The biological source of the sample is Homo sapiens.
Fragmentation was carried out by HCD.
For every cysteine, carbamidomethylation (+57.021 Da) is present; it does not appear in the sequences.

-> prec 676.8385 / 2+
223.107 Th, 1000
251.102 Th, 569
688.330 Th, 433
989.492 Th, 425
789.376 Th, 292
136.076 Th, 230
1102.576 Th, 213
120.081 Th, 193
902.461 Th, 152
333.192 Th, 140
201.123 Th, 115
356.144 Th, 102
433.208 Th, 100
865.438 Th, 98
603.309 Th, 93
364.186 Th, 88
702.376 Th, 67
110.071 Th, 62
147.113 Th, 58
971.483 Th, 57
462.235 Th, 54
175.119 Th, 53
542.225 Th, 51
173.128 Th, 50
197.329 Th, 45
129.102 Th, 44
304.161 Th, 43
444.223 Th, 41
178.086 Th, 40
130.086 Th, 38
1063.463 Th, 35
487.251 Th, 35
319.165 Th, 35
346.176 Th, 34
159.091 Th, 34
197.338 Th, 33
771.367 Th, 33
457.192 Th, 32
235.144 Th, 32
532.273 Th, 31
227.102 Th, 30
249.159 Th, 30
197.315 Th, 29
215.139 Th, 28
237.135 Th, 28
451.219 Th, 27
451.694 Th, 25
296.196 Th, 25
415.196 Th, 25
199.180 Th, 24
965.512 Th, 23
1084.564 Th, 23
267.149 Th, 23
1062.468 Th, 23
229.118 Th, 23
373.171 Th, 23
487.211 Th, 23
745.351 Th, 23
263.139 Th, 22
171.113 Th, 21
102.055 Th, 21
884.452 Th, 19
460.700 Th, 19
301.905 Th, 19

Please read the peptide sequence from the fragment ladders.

The precursor at m/z 676.8385, charge 2+, has a neutral mass of 1351.662 Da.

From the C-terminus, the y series, with water plus one proton (19.018) as its origin:
y1 147.113: +128.095 = K
y2 333.192: +186.079 = W
y3 462.235: +129.043 = a mass that would fit E
y5 688.330: +226.095 = maybe E + P; order not shown
y6 789.376: +101.046 = T
y7 902.461: +113.085 = L/I
y8 989.492: +87.031 = S
y9 1102.576: +113.084 = L/I
Delta (MH+ - last y): 250.09 = maybe S + Y; order not shown

In the b series, reading runs from the N-terminus and begins at a proton (1.007):
b2 251.102: +250.095 = maybe S + Y; order not shown
b3 364.186: +113.084 = L/I
b4 451.219: +87.033 = S

Reading, N- to C-terminus: <250.095>LSLT<226.095><129.043>WK (unresolved stretches are given as masses). L stands for leucine or isoleucine, which have the same mass.

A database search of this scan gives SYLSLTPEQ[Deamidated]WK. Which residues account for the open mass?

- SY: calculated 250.095, observed 250.095
- PE: calculated 226.095, observed 226.095
- Q[Deamidated]: calculated 129.043, observed 129.043
The peptide's calculated mass is 1351.666 Da.

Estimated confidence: 99%
Peaks accounted for: 102.055 (imm. E), 129.102 (y_1-H2O), 130.086 (y_1-NH3), 136.076 (imm. Y), 147.113 (y_1), 159.091 (imm. W), 173.128 (int LS-CO), 201.123 (int LS), 215.139 (int LT), 223.107 (a_2), 227.102 (int PE), 251.102 (b_2), 333.192 (y_2), 346.176 (b_3-H2O), 356.144 (int PEQ[Deamidated]), 364.186 (b_3), 433.208 (b_4-H2O), 444.223 (y_3-H2O), 451.219 (b_4), 457.192 (int TPEQ[Deamidated]), 462.235 (y_3), 542.225 (int PEQ[Deamidated]W), 688.330 (y_5), 771.367 (y_6-H2O), 789.376 (y_6), 884.452 (y_7-H2O), 902.461 (y_7), 971.483 (y_8-H2O), 989.492 (y_8), 1084.564 (y_9-H2O), 1102.576 (y_9)